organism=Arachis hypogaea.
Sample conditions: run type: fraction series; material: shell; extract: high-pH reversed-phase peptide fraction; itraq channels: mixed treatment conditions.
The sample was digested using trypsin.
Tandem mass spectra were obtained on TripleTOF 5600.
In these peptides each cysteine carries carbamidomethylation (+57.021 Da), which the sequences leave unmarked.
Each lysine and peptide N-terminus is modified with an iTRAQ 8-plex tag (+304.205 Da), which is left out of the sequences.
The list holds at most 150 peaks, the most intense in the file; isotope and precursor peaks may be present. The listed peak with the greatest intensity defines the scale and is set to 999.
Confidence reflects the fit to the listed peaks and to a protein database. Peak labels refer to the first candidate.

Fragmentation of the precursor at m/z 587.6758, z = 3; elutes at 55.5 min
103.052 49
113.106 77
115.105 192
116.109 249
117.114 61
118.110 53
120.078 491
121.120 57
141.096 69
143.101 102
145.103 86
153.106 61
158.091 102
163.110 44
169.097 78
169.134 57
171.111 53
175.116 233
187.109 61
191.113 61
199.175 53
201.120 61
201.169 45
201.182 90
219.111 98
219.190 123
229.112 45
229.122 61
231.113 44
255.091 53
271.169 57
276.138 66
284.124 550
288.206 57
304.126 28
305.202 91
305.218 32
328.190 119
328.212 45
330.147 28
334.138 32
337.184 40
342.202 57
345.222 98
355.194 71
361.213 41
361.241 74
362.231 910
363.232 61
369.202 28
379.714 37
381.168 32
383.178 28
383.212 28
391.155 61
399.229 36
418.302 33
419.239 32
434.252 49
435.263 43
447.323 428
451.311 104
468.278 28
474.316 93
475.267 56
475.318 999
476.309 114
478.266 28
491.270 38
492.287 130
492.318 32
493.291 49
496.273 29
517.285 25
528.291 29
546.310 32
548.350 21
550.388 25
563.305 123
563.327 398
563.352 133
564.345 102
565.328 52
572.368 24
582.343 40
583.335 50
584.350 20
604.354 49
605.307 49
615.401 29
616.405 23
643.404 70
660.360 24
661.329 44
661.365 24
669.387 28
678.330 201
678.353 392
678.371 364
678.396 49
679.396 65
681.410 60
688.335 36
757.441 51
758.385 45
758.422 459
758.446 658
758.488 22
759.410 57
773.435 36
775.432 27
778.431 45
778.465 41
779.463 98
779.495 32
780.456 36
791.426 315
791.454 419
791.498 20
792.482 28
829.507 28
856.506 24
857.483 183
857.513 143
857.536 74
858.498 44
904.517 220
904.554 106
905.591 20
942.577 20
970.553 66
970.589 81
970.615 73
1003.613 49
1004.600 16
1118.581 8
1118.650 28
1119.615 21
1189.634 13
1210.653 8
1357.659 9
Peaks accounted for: {"175.116": "y_1", "288.206": "y_2", "345.222": "y_3", "492.287": "y_4", "563.327": "y_5", "678.353": "y_6", "791.454": "y_7", "904.517": "y_8", "1003.613": "y_9", "1189.634": "y_11", "362.231": "b_1", "475.318": "b_2", "572.368": "b_3", "643.404": "b_4", "758.446": "b_5", "857.513": "b_6", "970.589": "b_7", "158.091": "y_1-NH3", "475.267": "y_4-NH3", "546.310": "y_5-NH3", "661.329": "y_6-NH3", "447.323": "a_2", "829.507": "a_6", "169.097": "int. PA", "171.111": "int. GL", "219.111": "int. AF", "284.124": "int. PAD", "334.138": "int. N(deam)AF", "342.202": "int. LIN(deam)", "496.273": "int. PADVL", "113.106": "tag reporter", "115.105": "tag reporter", "116.109": "tag reporter", "117.114": "tag reporter", "118.110": "tag reporter", "121.120": "tag reporter", "363.232": "b_1 isotope", "493.291": "y_4 isotope"}
Leading candidate: GIPADVLIN(deam)AFGLR
Posterior probability: 99%
Modifications: deamidation on N9
Mass error: -4.7 ppm
From protein: Cupin type-1 domain-containing protein (Ahy_B02g058604, A0A445AEY9)
Taxon: Arachis hypogaea
Observed mass: 1760.006 Da
Residues whose order the peaks leave open: none